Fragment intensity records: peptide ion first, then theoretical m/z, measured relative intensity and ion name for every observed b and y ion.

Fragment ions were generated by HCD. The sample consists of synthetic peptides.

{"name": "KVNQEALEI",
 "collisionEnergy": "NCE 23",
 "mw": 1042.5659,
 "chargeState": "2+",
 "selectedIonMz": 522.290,
 "peak_list": [[132.102,483,"y1"],[261.145,196,"y2"],[300.161,23,"b5²⁺"],[335.680,121,"b6²⁺"],[342.214,20,"b3"],[374.229,36,"y3"],[392.222,91,"b7²⁺"],[445.266,11,"y4"],[456.743,145,"b8²⁺"],[470.272,34,"b4"],[574.308,10,"y5"],[599.315,97,"b5"],[670.352,501,"b6"],[702.367,8,"y6"],[783.436,999,"b7"],[816.410,9,"y7"],[912.479,989,"b8"]]}

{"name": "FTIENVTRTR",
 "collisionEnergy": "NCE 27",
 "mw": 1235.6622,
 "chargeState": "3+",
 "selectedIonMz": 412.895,
 "peak_list": [[175.119,20,"y1"],[249.123,68,"b2"],[267.161,3,"y4²⁺"],[276.167,7,"y2"],[316.696,4,"y5²⁺"],[373.717,77,"y6²⁺"],[438.238,245,"y7²⁺"],[494.780,999,"y8²⁺"],[533.315,8,"y4"],[545.304,771,"y9²⁺"],[746.427,10,"y6"],[875.469,7,"y7"]]}

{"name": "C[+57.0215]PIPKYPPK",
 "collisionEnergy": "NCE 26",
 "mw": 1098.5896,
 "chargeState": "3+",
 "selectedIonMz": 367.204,
 "peak_list": [[147.113,724,"y1"],[171.113,89,"y3²⁺"],[244.166,380,"y2"],[252.644,144,"y4²⁺"],[258.091,67,"b2"],[341.218,999,"y3"],[365.218,260,"y6²⁺"],[371.175,324,"b3"],[380.197,199,"b6²⁺"],[504.282,276,"y4"],[729.429,313,"y6"]]}

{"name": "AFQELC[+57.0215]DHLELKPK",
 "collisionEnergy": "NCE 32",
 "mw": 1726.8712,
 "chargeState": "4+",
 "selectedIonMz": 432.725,
 "peak_list": [[147.113,110,"y1"],[219.113,190,"b2"],[243.176,75,"y4²⁺"],[244.166,999,"y2"],[288.848,8,"y7³⁺"],[327.191,3,"y8³⁺"],[347.171,47,"b3"],[364.239,20,"y6²⁺"],[372.261,111,"y3"],[380.534,57,"y9³⁺"],[418.229,78,"y10³⁺"],[432.769,226,"y7²⁺"],[476.214,33,"b4"],[485.345,98,"y4"],[490.282,224,"y8²⁺"],[503.929,4,"y12³⁺"],[570.298,566,"y9²⁺"],[589.298,2,"b5"],[614.387,122,"y5"],[626.840,189,"y10²⁺"],[691.361,50,"y11²⁺"],[727.471,99,"y6"],[755.390,6,"y12²⁺"],[864.530,26,"y7"],[979.557,20,"y8"],[1139.588,13,"y9"]]}

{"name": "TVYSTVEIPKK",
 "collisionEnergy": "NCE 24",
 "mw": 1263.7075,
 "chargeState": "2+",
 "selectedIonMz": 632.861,
 "peak_list": [[147.113,47,"y1"],[201.123,437,"b2"],[275.208,16,"y2"],[364.187,92,"b3"],[372.261,223,"y3"],[451.219,21,"b4"],[485.345,58,"y4"],[532.803,482,"y9²⁺"],[582.337,41,"y10²⁺"],[614.387,105,"y5"],[713.456,125,"y6"],[780.377,45,"b7"],[814.503,151,"y7"],[893.461,29,"b8"],[901.535,351,"y8"],[1064.599,999,"y9"]]}

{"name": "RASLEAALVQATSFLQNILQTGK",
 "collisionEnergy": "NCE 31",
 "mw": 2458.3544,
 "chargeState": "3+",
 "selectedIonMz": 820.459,
 "peak_list": [[147.113,398,"y1"],[204.134,369,"y2"],[305.182,898,"y3"],[433.241,439,"y4"],[456.269,384,"b9²⁺"],[520.298,344,"b10²⁺"],[546.325,578,"y5"],[555.817,460,"b11²⁺"],[659.409,189,"y6"],[773.452,509,"y7"],[900.984,162,"b17²⁺"],[901.510,754,"y8"],[911.531,999,"b9"],[957.526,246,"b18²⁺"],[1014.594,495,"y9"],[1039.589,467,"b10"],[1073.099,201,"y20²⁺"],[1110.627,225,"b11"],[1128.621,185,"b21²⁺"],[1161.663,320,"y10"],[1248.695,454,"y11"],[1349.742,267,"y12"]]}

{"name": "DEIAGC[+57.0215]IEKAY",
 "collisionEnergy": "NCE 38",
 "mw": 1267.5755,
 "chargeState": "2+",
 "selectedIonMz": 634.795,
 "peak_list": [[182.081,150,"y1"],[245.077,999,"b2"],[253.118,47,"y2"],[358.161,159,"b3"],[381.213,185,"y3"],[392.189,4,"y6²⁺"],[429.198,33,"b4"],[510.256,76,"y4"],[623.340,31,"y5"],[646.250,19,"b6"],[759.334,7,"b7"],[783.371,14,"y6"],[840.392,59,"y7"],[888.377,4,"b8"],[911.429,72,"y8"],[1024.513,13,"y9"],[1087.509,13,"b10"]]}